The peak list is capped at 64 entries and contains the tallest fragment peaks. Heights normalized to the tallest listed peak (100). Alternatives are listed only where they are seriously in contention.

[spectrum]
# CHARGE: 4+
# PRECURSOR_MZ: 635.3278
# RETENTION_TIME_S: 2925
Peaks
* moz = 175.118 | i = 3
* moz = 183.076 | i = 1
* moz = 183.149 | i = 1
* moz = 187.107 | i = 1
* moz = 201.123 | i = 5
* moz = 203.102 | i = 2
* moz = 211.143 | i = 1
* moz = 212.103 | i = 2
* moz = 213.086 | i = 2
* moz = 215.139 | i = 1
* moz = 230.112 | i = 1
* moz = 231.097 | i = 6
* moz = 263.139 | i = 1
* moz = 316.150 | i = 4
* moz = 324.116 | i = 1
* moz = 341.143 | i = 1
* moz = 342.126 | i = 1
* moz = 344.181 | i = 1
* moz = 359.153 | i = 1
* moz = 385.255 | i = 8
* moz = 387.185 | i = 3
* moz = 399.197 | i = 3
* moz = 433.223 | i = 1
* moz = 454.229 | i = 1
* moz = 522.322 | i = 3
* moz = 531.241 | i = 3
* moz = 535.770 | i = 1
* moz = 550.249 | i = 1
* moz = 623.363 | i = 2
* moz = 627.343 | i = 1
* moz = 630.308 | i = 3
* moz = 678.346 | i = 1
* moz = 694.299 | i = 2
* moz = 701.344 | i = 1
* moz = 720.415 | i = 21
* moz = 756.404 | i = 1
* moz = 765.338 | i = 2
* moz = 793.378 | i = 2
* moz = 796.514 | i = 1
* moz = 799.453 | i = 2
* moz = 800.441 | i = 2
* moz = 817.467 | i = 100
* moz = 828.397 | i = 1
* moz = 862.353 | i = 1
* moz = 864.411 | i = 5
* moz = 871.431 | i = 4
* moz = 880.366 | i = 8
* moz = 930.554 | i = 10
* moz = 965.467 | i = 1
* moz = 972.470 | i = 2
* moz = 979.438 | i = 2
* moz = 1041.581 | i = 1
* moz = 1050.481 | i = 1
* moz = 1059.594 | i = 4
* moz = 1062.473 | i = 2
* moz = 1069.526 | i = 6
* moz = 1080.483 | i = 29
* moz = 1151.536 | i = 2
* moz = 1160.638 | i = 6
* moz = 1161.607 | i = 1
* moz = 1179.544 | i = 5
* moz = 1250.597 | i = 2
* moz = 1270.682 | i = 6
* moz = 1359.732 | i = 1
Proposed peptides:
  SLDAYKN[Deamidated]ATDVAQTELPPTHPIR | 98%
PTMs: deamidation on N7
Precursor error: +2.3 ppm
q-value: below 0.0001
Protein match: 14-3-3 domain-containing protein (SMACR_00625, A0A8S8ZRF9)
Species: Sordaria macrospora
Order taken from the database: S1-L2, P21-I22
Assigned peaks: 175.118 y(1), 385.255 y(3), 522.322 y(4), 623.363 y(5), 720.415 y(6), 817.467 y(7), 930.554 y(8), 1059.594 y(9), 1160.638 y(10), 1359.732 y(12), 201.123 b(2), 316.150 b(3), 387.185 b(4), 550.249 b(5), 678.346 b(6), 793.378 b(7), 864.411 b(8), 965.467 b(9), 1080.483 b(10), 1179.544 b(11), 1250.597 b(12), 799.453 y(7)-H2O, 800.441 y(7)-NH3, 1041.581 y(9)-H2O, 1270.682 y(11)-H2O, 1062.473 b(10)-H2O, 183.149 int. LP-CO, 203.102 int. TE-CO, 211.143 int. LP, 212.103 int. QT-H2O, 213.086 int. TE-H2O, 230.112 int. QT, 231.097 int. TE, 341.143 int. QTE-H2O, 344.181 int. TEL, 359.153 int. QTE

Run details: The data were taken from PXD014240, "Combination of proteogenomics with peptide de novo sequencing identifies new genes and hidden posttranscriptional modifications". organism=Sordaria macrospora. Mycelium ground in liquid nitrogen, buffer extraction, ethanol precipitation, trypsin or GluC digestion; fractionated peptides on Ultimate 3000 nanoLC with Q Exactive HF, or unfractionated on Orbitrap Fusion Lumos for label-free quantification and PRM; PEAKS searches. Experimental condition: strain: R19027 (wild type); genotype: wild type; genome: PRJNA391581; material: mycelium; time: 7 days; medium: BMM liquid medium; method: trypsin digestion, pH 8. The enzyme used for digestion was trypsin.